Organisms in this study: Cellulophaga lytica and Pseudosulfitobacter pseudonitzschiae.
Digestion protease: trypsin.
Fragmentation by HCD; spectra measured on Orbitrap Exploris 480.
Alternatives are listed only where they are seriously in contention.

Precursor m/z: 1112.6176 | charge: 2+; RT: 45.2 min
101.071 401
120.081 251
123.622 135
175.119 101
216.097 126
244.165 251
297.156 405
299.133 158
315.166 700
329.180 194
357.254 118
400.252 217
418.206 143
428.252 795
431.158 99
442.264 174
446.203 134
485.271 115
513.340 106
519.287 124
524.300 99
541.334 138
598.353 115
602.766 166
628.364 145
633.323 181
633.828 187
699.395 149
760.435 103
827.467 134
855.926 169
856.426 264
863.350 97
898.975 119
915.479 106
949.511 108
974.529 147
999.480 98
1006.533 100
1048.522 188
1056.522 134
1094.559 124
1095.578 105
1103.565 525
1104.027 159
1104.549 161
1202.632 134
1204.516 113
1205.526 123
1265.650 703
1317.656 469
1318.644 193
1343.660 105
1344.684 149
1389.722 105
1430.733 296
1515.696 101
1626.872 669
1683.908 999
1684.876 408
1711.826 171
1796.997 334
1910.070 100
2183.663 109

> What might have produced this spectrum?
VSQIIGPVIDVEFQAGVDLPK (very high, 99%)

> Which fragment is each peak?
244.17,y(2)
357.25,y(3)
628.36,y(6)
699.40,y(7)
827.47,y(8)
974.53,y(9)
1103.57,y(10)
1202.63,y(11)
1317.66,y(12)
1430.73,y(13)
1626.87,y(15)
1683.91,y(16)
1797.00,y(17)
1910.07,y(18)
315.17,b(3)
428.25,b(4)
541.33,b(5)
598.35,b(6)
297.16,b(3)-H2O
524.30,b(5)-NH3
400.25,a(4)
513.34,a(5)
216.10,int. SQ
329.18,int. SQI
442.26,int. SQII
101.07,imm(Q)
120.08,imm(F)

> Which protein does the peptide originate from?
ATP synthase subunit beta (atpD, F0RER9, Cellulophaga lytica), residues 8 to 28.